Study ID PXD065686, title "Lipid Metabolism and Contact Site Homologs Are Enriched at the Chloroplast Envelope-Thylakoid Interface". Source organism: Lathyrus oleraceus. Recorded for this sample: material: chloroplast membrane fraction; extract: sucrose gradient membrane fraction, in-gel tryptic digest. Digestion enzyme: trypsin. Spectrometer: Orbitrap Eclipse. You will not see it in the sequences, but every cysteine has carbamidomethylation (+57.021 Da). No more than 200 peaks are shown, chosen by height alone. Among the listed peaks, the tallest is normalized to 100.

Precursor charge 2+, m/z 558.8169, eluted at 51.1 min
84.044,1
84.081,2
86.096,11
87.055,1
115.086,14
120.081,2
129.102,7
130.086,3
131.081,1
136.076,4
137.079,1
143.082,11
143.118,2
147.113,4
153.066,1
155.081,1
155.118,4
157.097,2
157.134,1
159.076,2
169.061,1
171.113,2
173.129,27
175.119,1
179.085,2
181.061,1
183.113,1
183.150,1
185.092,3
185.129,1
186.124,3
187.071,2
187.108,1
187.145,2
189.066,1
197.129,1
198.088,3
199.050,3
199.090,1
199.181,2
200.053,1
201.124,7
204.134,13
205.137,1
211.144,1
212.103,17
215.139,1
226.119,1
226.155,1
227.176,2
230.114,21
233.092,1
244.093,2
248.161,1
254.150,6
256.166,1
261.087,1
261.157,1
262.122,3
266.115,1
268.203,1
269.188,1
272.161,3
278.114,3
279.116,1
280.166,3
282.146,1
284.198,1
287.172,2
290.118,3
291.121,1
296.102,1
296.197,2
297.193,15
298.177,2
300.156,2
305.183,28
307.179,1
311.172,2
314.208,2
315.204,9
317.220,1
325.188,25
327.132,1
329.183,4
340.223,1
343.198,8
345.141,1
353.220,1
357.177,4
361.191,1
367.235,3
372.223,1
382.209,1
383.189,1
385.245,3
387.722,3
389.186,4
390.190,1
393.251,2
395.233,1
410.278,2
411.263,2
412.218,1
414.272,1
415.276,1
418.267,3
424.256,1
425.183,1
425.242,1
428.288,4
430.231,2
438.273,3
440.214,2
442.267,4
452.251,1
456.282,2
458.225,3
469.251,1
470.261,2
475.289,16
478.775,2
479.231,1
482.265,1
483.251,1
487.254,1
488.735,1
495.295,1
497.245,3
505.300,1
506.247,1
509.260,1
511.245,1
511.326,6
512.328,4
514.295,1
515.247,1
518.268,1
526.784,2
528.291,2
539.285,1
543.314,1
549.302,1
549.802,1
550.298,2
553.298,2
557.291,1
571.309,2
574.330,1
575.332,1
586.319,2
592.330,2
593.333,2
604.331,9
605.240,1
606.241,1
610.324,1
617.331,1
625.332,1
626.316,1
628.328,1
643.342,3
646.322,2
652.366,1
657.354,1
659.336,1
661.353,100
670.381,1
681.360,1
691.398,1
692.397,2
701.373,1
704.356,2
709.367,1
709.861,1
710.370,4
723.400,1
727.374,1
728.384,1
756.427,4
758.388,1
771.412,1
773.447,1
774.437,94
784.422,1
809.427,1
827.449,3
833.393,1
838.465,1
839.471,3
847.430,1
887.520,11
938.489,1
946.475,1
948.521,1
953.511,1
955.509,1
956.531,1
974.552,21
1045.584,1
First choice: AASILGEGITGK
Certainty: very high, 99%
Elemental formula: C48H85N13O17; Calculated mass: 1115.6186 Da; Error: +0.5 ppm; Explained intensity: 73%; Protein: Photosystem II 22 kDa protein, chloroplastic (KIW84_052636, A0A0N7BU01); Organism: Pisum sativum; Specificity: one end was not made by the enzyme
Fragment ions:
- 661.353: y(7)
- 774.437: y(8)
- 305.183: y(3)
- 173.129: int SI-CO
- 325.188: b(4)-H2O
- 974.552: y(10)
- 230.114: b(3)
- 212.103: b(3)-H2O
- 475.289: y(5)
- 115.086: a(2)
- 204.134: y(2)
- 887.520: y(9)
- 143.082: b(2)
- 86.096: immonium L/I
- 604.331: y(6)
- 315.204: a(4)
- 343.198: b(4)
- 129.102: y(1)-H2O
- 201.124: int SI
- 254.150: int ASI-H2O
- 147.113: y(1)
- 428.288: a(5)
- 756.427: y(8)-H2O
- 357.177: int LGEG
- 329.183: int GITG
- 418.267: y(4)
- 643.342: y(7)-H2O
- 438.273: b(5)-H2O
- 387.722: y(8)++
- 385.245: int ASIL
- 130.086: y(1)-NH3
- 186.124: y(2)-H2O
- 272.161: int ASI
- 199.181: int IL-CO
- 143.118: int LG-CO
- 296.197: int SIL-H2O
- 314.208: int SIL
- 244.093: int GEG
- 84.081: immonium K-NH3
- 187.071: int GE
- 171.113: int LG
- 586.319: y(6)-H2O
- 287.172: y(3)-H2O
- 478.775: y(10)-H2O++
- 300.156: int LGE
- 456.282: b(5)
- 187.145: int IT-CO
- 159.076: int AS
- 227.176: int IL
- 215.139: int IT
- 1045.584: y(11)
- 131.081: int AS-CO
- 514.295: y(11)-H2O++
- 282.146: int LGE-H2O
- 169.061: int GE-H2O
- 205.137: y(2) iso1
- 84.044: immonium E-H2O
- 197.129: int IT-H2O
- 187.108: y(2)-NH3
- 183.113: int SI-H2O
- 681.360: b(8)-H2O
- 495.295: b(6)-H2O
- 284.198: int ILG